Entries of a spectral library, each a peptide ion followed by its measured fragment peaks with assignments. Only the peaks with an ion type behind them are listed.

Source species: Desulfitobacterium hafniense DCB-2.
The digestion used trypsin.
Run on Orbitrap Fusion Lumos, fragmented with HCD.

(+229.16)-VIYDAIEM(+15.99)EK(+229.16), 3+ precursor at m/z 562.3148
102.055	3	Imm-E
136.076	5	Imm-Y
215.140	1	internal IE-28
230.171	18	cleaved tag
243.135	1	internal IE
259.076	7	internal EM(+15.99)-18
277.087	2	internal EM(+15.99)
279.099	3	internal YD
294.683	5	y3-64^2
301.245	7	a1
326.683	2	y3^2
329.240	17	b1
376.278	27	y1
414.330	2	a2
442.325	22	b2
487.311	10	y2-18
505.321	33	y2
577.395	2	a3
588.359	21	y3-64
605.390	9	b3
652.357	9	y3
717.402	24	y4-64
720.417	100	b4
763.391	3	y4-18
763.459	6	a5
781.401	8	y4
791.454	57	b5
830.487	2	y5-64
876.544	2	a6
904.539	6	b6
1033.582	2	b7
1034.585	2	b7 13C
Confidence in the match: confident

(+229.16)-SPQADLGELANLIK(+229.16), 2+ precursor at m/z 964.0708
187.072	3	internal AD
198.124	4	internal PQ-28
226.119	16	internal PQ
230.171	100	cleaved tag
289.208	33	a1
297.157	10	internal PQA
299.172	7	internal LAN
300.156	7	internal ADL
317.203	55	b1
376.277	66	y1
412.184	25	internal PQAD
489.362	35	y2
514.321	12	a3
525.268	4	internal PQADL
542.316	19	b3
585.358	7	a4
602.446	20	y3
613.354	12	b4
699.463	4	y4-17
716.490	24	y4
728.380	72	b5
787.527	22	y5
813.469	4	a6
841.464	18	b6
898.487	14	b7
900.612	15	y6
955.557	5	precursor-17^2
999.533	10	a8
1027.529	48	b8
1029.652	4	y7
1086.676	23	y8
1112.621	4	a9
1140.614	21	b9
1199.760	21	y9
1211.651	17	b10
1314.788	10	y10
1325.693	25	b11
1385.825	11	y11
1438.776	10	b12
1551.861	5	b13
1610.934	12	y13
Confidence in the match: confident